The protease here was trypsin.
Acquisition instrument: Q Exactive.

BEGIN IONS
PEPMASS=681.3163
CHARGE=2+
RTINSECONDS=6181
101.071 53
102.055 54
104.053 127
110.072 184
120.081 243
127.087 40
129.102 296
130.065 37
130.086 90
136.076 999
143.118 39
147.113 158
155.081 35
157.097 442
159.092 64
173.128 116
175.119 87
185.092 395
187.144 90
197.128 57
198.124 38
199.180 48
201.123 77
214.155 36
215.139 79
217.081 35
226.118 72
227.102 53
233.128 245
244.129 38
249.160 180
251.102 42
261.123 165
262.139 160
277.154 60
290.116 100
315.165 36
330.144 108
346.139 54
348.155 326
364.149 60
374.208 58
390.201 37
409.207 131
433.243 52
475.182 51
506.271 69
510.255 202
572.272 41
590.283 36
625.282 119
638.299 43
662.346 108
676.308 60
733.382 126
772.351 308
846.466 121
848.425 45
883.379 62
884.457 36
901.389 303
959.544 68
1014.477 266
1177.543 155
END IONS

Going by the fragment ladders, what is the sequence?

Neutral mass 1360.618 Da (precursor m/z 681.3163, 2+).

y ladder as read from the C-terminus, with water plus a proton (19.018) as the base:
y1 147.113: +128.095 = K
y2 262.139: +115.026 = D
y3 409.207: +147.068 = F
y4 510.255: +101.048 = T
y5 625.282: +115.027 = D
y6 772.351: +147.069 = F
y7 901.389: +129.038 = E
y8 1014.477: +113.088 = L/I
y9 1177.543: +163.066 = Y
The whole peptide (MH+) lies 184.08 above the last y ion, matching a gap, perhaps P + S

b ladder as read from the N-terminus, with a proton (1.007) as the base:
b2 185.092: +184.085 = a gap, perhaps P + S
b3 348.155: +163.063 = Y
b5 590.283: +242.128 = a gap, perhaps E + L/I, or K + N

So far the sequence reads [184.085 Da]YLEFDTFDK, with masses in place of the unread parts. Read L as L or I.

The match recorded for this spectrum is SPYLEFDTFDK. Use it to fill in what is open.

184.085 = SP (calculated 184.085)
Total: 1360.619 Da calculated, 1360.618 Da from the precursor.

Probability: 99%
Fragment assignments:
147.11	y1
262.14	y2
409.21	y3
510.26	y4
625.28	y5
772.35	y6
901.39	y7
1014.48	y8
1177.54	y9
185.09	b2
348.16	b3
590.28	b5
129.10	y1-H2O
130.09	y1-NH3
244.13	y2-H2O
883.38	y7-H2O
330.14	b3-H2O
572.27	b5-H2O
157.10	a2
217.08	int. DT
233.13	int. PY-CO
249.16	int. YL-CO
261.12	int. PY
277.15	int. YL
346.14	int. FDT-H2O
364.15	int. FDT
374.21	int. PYL
390.20	int. LEF
102.06	immonium E
120.08	immonium F
136.08	immonium Y